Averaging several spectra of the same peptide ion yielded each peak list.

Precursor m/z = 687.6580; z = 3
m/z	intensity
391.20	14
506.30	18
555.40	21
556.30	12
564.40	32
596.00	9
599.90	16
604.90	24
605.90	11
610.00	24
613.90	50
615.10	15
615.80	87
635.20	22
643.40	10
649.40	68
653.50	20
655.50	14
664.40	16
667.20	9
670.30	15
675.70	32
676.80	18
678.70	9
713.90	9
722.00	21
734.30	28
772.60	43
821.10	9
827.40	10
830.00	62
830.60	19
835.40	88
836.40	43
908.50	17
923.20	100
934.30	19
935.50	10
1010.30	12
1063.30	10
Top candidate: DTWDTHGGKEVTVEDLMK (99%)
Mods: none | Molecular formula: C88H137N23O32S | Theoretical neutral mass: 2059.9521 Da | Intensity explained: 74% | Backbone bonds with an ion: 12 of 17 | Protein: Pyruvate formate-lyase 1-activating enzyme (pflA, P0A9N4) | Position in protein: 41-58 | Taxon: Escherichia coli | Residues whose order the peaks leave open: G7-E10, L16-K18
Assigned peaks: 391.20 y3+; 506.30 y4+; 555.40 b10-H2O++; 564.40 b10++; 604.90 b11-H2O++; 613.90 b11++; 615.80 y16+++ or y11-H2O++; 635.20 y5+; 649.40 y17+++; 653.50 y12++; 664.40 b12++; 713.90 b13++; 722.00 y13++; 734.30 y6+; 772.60 y14++; 830.00 y15++; 835.40 y7+; 836.40 y7+ M+1; 923.20 y16++; 934.30 y8+

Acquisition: The specimen is from Escherichia coli. Ions fragmented via CID. The fragment scans are low resolution (about ±0.5 m/z).